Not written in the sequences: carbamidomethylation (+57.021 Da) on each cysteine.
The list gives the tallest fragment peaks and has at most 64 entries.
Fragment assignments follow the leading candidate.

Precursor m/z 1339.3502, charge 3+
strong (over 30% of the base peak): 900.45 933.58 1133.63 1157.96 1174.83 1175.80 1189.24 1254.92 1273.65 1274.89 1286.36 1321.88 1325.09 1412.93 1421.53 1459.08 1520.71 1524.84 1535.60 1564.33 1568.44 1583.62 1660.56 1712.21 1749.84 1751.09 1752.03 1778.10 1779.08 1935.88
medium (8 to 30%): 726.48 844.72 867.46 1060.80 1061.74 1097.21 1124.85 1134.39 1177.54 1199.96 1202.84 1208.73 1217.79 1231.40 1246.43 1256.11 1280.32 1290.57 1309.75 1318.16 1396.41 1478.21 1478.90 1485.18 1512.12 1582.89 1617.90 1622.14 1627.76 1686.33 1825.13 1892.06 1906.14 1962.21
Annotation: no assignments
Candidate peptides: unknown

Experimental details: The sample originates from Bacillus subtilis subsp. subtilis str. 168. Conditions of this sample: strain: 168 trp+; material: cells (intracellular proteins); extract: Lys-C digest; method: LTQ Orbitrap Elite, CID. Precursors were fragmented using CID. Fragment tolerance: 0.5 m/z.